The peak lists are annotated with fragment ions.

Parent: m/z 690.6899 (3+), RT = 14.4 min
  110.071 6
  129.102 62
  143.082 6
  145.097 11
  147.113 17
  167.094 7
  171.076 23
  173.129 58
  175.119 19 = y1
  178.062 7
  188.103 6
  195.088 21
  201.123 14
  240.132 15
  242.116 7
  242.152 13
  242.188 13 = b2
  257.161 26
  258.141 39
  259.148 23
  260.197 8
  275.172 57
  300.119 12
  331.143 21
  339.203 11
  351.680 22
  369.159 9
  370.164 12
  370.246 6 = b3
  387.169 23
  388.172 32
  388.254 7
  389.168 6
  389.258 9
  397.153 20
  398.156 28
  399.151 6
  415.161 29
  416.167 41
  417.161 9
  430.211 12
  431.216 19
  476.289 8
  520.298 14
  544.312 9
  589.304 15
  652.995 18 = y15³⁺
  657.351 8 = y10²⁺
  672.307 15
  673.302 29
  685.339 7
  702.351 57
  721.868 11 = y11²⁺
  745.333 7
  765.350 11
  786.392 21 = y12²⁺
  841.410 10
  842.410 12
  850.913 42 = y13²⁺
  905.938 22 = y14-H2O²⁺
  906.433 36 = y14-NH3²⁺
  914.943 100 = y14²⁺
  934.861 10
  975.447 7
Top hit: LKQEEEQVQREEQLQR
Est. probability: 90%
Calculated monoisotopic mass: 2069.0501 Da | Precursor mass error: -1.1 ppm | Explained intensity: 24% | Bonds covered: 7 of 15 | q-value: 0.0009 | Observed mass: 2069.048 Da | Order not shown by the fragments: Q7-Q15

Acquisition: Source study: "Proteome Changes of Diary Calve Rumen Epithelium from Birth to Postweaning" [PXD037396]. Material from Bos taurus was analysed. Experimental condition: strain: Holstein; material: rumen epithelium. Protease for the digest: trypsin. Fragmentation: HCD; instrument: Q Exactive HF.